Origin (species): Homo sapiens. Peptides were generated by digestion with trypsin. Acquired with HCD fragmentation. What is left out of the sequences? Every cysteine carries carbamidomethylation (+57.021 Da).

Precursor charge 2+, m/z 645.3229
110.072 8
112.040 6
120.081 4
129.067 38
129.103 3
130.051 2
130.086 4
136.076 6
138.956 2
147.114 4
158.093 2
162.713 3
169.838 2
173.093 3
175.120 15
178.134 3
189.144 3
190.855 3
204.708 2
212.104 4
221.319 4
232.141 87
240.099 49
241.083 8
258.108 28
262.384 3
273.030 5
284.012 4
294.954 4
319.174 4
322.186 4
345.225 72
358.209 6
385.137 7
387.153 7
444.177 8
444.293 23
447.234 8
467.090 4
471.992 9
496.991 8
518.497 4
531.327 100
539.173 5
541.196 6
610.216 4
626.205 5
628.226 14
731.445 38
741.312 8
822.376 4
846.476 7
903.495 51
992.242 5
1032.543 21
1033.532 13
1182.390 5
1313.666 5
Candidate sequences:
- [+42.0106]-SQEGDSISVIGR [secure, 99%]
Elemental formula: C52H88N16O22; Theoretical neutral mass: 1288.6259 Da; Precursor mass error: +4.1 ppm; Explained intensity: 71%; Backbone bonds with an ion: 10 of 11; Protein match: Carboxypeptidase D (CPD, O75976); Location: 614-625; Neutral mass: 1288.631 Da
Peak annotations: 130.051: b1, 158.093: y1-NH3, 175.120: y1, 232.141: y2, 240.099: b2-H2O, 241.083: b2-NH3, 258.108: b2, 345.225: y3, 387.153: b3, 444.177: b4, 444.293: y4, 531.327: y5, 541.196: b5-H2O, 628.226: b6-H2O, 731.445: y7, 741.312: b7-H2O, 846.476: y8, 903.495: y9, 1032.543: y10